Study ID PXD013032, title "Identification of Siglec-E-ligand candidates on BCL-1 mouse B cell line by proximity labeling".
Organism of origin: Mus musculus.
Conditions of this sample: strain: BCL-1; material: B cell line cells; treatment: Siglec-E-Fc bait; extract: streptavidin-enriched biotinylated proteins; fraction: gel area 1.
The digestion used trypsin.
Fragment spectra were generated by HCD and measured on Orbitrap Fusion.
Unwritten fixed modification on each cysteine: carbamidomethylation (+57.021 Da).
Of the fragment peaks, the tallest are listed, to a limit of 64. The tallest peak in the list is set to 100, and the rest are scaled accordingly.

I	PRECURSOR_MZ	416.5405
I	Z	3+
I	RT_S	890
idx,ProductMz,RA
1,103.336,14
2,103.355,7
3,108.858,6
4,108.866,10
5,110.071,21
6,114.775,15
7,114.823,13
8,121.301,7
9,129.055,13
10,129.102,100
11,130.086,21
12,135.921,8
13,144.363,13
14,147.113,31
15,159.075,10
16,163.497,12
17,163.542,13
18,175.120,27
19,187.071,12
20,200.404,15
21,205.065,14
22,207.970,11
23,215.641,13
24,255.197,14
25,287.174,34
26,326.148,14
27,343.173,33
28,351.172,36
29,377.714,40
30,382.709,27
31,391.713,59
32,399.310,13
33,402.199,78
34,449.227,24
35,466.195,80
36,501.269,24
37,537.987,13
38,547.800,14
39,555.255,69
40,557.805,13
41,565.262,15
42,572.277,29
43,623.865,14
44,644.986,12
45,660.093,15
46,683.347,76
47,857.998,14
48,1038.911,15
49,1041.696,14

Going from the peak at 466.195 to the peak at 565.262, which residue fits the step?
The gap equals 99.067 and corresponds to valine (V), which has a residue mass of 99.068.

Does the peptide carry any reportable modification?
Yes. Modification entry: deamidation on N8 and oxidation on M10.

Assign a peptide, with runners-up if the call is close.
ADRPDKVN[Deamidated]GM[Oxidation]K
How sure: 99%

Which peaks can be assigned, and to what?
- y1, 147.113
- y3, 351.172
- y4, 466.195
- y5, 565.262
- b2, 187.071
- b3, 343.173
- b5, 555.255
- b6, 683.347
- b7(2+), 391.713
- b8(2+), 449.227
- y1-H2O, 129.102
- y1-NH3, 130.086
- y3-CH4SO, 287.174
- y4-CH4SO, 402.199
- y5-CH4SO, 501.269
- b3-NH3, 326.148
- b7-H2O(2+), 382.709
- a2, 159.075
- internal-GM[Oxidation], 205.065

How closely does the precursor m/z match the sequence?
Calculated m/z: 416.5398; error: +1.7 ppm.